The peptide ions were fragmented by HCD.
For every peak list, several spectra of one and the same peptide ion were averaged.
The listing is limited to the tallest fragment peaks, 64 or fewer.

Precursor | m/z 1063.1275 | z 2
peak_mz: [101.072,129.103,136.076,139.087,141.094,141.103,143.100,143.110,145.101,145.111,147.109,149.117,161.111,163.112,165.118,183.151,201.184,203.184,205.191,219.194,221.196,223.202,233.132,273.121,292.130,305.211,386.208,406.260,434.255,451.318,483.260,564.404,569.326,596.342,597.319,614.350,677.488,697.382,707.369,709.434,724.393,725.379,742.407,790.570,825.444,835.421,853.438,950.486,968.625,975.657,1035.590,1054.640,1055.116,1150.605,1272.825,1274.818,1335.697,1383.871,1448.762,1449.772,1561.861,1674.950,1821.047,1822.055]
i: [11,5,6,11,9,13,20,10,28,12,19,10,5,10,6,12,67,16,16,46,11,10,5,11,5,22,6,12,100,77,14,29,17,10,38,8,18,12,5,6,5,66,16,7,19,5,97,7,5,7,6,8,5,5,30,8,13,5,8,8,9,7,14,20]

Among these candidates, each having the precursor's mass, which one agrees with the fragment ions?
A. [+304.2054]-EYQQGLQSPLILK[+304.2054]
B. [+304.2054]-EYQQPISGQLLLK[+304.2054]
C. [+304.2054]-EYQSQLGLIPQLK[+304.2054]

[+304.2054]-EYQQPISGQLLLK[+304.2054], choice B. Tally of matched b and y ions: 13 for A, 16 for B and 7 for C.

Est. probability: 99%
Assigned peaks:
- b1, 434.255
- b4, 853.438
- y1, 451.318
- b3, 725.379
- b2, 597.319
- y9, 1272.825
- y2, 564.404
- tag ion, 305.211
- a4, 825.444
- y3, 677.488
- a2, 569.326
- int PISGQ, 483.260
- b9, 1335.697
- a1, 406.260
- a3, 697.382
- imm(Q), 101.072
- int SGQ, 273.121
- int PISGQL, 596.342
- b11, 1561.861
- b10 isotope, 1449.772
- b10, 1448.762
- y4, 790.570
- b5, 950.486
- b12, 1674.950
- y6, 975.657
- imm(Y), 136.076
- int ISGQ, 386.208
- y10-NH3, 1383.871
- b3-H2O, 707.369
- b4-H2O, 835.421
- int YQ, 292.130
- b7, 1150.605